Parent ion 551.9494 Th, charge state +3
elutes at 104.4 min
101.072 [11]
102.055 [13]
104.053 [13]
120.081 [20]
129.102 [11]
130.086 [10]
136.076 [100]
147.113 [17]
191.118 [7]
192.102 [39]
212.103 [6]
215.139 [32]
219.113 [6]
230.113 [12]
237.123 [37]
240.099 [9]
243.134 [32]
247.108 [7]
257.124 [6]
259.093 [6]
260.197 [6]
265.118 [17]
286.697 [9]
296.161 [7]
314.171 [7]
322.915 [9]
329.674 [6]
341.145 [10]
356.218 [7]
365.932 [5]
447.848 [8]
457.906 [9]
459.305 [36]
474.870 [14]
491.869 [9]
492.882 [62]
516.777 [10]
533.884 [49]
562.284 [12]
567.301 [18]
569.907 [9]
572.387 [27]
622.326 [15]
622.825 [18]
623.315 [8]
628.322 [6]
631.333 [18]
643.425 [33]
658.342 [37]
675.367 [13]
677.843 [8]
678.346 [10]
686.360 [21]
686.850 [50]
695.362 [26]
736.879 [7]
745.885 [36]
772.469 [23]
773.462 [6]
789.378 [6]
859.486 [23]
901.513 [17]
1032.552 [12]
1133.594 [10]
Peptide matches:
1. YTQQTMEEALGRVK (very strong, 99%)
Mods: none; Calculated mass: 1652.8192 Da; Precursor mass error: +4.3 ppm; From protein: von Willebrand factor A domain-containing protein 5A (VWA5A, O00534); Residues: 345-358; Residues whose order the peaks leave open: G11-V13
What each peak is: 147.113 is y1; 459.305 is y4; 572.387 is y5; 286.697 is y5++; 643.425 is y6; 772.469 is y7; 901.513 is y8; 1032.552 is y9; 516.777 is y9++; 1133.594 is y10; 567.301 is y10++; 631.333 is y11++; 695.362 is y12++; 745.885 is y13++; 265.118 is b2; 129.102 is y1-H2O; 130.086 is y1-NH3; 622.326 is y11-H2O++; 622.825 is y11-NH3++; 686.360 is y12-H2O++; 686.850 is y12-NH3++; 736.879 is y13-H2O++; 247.108 is b2-H2O; 237.123 is a2; 212.103 is TQ-H2O internal; 230.113 is TQ internal; 257.124 is QQ internal; 259.093 is EE internal; 296.161 is EAL-H2O internal; 314.171 is EAL internal; 101.072 is immonium Q; 102.055 is immonium E; 104.053 is immonium M; 136.076 is immonium Y

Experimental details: The sample under study is from Homo sapiens. Experimental condition: material: colorectal tissue, microdissected cells (FFPE); clinical group: normal mucosa. Peptides were generated by digestion with trypsin. How were the ions fragmented? By HCD.